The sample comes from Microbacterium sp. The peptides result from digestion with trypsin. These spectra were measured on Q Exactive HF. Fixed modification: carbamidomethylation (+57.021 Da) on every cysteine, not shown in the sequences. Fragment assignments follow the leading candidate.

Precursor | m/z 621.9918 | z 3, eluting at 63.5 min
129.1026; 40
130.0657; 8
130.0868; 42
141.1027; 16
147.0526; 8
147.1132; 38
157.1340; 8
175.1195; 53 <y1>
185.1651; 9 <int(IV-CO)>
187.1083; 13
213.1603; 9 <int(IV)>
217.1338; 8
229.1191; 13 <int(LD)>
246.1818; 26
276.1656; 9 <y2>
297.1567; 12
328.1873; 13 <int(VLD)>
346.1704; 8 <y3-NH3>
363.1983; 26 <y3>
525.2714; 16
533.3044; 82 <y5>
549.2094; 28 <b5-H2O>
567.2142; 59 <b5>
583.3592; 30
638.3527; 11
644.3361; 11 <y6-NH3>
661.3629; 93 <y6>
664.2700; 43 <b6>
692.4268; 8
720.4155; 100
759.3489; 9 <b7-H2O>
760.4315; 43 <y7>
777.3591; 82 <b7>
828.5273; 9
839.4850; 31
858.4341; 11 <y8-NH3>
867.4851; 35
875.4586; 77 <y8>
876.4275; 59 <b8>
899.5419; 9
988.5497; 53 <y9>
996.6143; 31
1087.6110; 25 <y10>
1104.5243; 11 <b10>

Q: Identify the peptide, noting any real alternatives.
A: EHANDPIVLDVQGLSTR
Assignment confidence: very strong

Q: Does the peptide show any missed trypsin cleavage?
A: Missed cleavages: none.

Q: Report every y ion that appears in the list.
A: y1, y2, y3, y5, y6, y7, y8, y9 and y10.

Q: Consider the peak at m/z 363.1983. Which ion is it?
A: It is y3 at m/z 363.1983: the last 3 residues (STR), charge 1+.